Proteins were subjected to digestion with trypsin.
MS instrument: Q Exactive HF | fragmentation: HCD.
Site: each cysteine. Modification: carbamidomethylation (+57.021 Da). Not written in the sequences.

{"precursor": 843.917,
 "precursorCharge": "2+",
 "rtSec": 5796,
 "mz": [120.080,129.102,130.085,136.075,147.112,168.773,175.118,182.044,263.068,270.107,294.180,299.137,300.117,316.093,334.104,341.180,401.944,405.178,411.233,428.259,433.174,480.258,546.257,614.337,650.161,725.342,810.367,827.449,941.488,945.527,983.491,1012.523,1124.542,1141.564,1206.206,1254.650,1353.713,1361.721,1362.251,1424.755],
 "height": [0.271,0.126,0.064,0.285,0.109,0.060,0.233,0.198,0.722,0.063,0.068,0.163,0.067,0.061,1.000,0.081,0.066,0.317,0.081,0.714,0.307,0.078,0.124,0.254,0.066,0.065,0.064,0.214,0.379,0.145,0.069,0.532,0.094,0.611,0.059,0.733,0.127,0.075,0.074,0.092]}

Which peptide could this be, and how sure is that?
DM[Oxidation]AVLEANGGVWPGVR (confidence 0.99)

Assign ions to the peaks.
y1: 175.118
b2: 263.068
b3-CH4SO: 270.107
b3-H2O: 316.093
b3: 334.104
a4: 405.178
y4-NH3: 411.233
y4: 428.259
b4: 433.174
b5: 546.257
y5: 614.337
y8: 827.449
y9: 941.488
y10: 1012.523
y11-NH3: 1124.542
y11: 1141.564
y12: 1254.650
y13: 1353.713
y14: 1424.755

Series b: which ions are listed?
b2, b3, b4 and b5.

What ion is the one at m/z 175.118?
For m/z 175.118, the assignment is y1: the last residue (R), charge 1+.